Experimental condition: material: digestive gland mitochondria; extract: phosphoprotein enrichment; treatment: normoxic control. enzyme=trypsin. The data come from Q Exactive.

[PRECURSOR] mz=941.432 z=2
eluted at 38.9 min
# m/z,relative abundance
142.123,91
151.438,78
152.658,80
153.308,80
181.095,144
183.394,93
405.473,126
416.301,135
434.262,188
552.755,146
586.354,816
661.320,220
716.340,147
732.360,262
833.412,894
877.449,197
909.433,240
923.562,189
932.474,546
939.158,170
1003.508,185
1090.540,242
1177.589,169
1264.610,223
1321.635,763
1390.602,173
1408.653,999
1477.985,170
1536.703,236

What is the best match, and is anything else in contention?
M(+15.99)PTQSGSSSAVTAATENAR
Estimated confidence: confident

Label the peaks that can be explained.
m/z 661.320: y6
m/z 732.360: y7
m/z 833.412: y8
m/z 932.474: y9
m/z 1003.508: y10
m/z 1090.540: y11
m/z 1177.589: y12
m/z 1264.610: y13
m/z 1321.635: y14
m/z 1408.653: y15
m/z 1536.703: y16
m/z 181.095: b2-CH4SO
m/z 909.433: precursor-CH4SO²⁺

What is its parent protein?
Uncharacterized protein (MEDL_49841, A0A8S3TUS9), residues 435 to 453 (shared; other genes: 3).

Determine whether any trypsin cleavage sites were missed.
There are none.